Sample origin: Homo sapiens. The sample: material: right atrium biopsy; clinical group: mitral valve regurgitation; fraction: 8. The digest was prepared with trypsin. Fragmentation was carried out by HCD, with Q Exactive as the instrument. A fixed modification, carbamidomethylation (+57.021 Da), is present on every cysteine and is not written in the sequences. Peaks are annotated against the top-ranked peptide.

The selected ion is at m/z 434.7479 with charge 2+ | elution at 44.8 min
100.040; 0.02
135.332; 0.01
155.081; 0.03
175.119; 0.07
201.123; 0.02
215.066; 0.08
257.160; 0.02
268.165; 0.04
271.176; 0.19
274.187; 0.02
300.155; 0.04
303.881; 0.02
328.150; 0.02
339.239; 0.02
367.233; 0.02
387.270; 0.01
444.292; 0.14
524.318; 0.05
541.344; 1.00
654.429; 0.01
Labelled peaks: 175.12 -> y1 +R, 274.19 -> y2 +V, 387.27 -> y3 +L, 444.29 -> y4 +G, 541.34 -> y5 +P, 271.18 -> y5^2, 654.43 -> y6 +L, 100.04 -> b1 +[Acetyl]-G, 215.07 -> b2 +D, 328.15 -> b3 +L, 257.16 -> y2-17, 524.32 -> y5-17, 300.16 -> a3, 155.08 -> int. PG, 268.17 -> int. LPG, 367.23 -> int. PGLV
Best candidate: [Acetyl]-GDLPGLVR
P(correct): 99%
Other contenders: none found
Modifications: acetylation on the N-terminus | Chemical formula: C38H65N11O12 | Calculated monoisotopic mass: 867.4814 Da | Explained intensity: 96% | Backbone bonds with an ion: 7 of 7 | Protein: CB1 cannabinoid receptor-interacting protein 1 (CNRIP1, Q96F85) | Protein positions: 2-9 | Taxon: Homo sapiens | Observed mass: 867.481 Da | Order taken from the database: none